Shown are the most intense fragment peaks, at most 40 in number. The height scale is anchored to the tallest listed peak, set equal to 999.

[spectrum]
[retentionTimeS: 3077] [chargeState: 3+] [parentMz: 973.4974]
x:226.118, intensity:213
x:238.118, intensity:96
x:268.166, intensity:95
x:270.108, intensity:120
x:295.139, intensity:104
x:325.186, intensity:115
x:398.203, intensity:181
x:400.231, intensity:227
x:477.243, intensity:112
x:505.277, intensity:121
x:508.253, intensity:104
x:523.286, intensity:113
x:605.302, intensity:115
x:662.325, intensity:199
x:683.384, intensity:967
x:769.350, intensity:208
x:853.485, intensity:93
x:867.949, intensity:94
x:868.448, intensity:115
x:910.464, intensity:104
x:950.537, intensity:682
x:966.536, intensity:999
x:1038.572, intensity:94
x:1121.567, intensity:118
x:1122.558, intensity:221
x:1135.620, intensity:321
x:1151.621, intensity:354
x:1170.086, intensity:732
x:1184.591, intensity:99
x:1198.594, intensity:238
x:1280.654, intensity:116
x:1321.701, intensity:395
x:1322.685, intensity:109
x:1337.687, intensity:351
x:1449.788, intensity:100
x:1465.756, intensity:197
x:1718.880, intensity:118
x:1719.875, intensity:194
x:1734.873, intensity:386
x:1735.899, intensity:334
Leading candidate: GPTGPIGPPGPAGQPGDKGEGGAP(+15.99)GLP(+15.99)GIAGPR
P(correct): 35%
Neutral mass: 2917.470 Da
Marked peaks:
| m/z | ion |
|---|---|
| 226.118 | int QP |
| 238.118 | b_3-H2O |
| 268.166 | int GPI |
| 270.108 | int PGD |
| 295.139 | b_4-H2O |
| 325.186 | int GPIG |
| 398.203 | int PGDK |
| 400.231 | y_4 |
| 477.243 | int PPGPAG |
| 505.277 | b_6-H2O |
| 508.253 | int PGPAGQ |
| 523.286 | b_6 |
| 683.384 | y_7 |
| 853.485 | y_9 |
| 867.949 | y_19++ |
| 868.448 | y_19++ isotope |
| 910.464 | b_11-H2O |
| 966.536 | y_10 |
| 1121.567 | y_25++ |
| 1151.621 | y_13 |
| 1170.086 | y_26++ |
| 1184.591 | b_14 |
| 1198.594 | y_27++ |
| 1280.654 | y_14 |
| 1337.687 | y_15 |
| 1465.756 | y_16 |
| 1734.873 | y_19 |

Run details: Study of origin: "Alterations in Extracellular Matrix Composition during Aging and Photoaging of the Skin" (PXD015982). This one is from Homo sapiens. Sample details: material: skin, inner arm (sun-protected); extract: insoluble ECM fraction (CNBr digest). Protease: trypsin. For these measurements the instrument was LTQ Orbitrap Velos.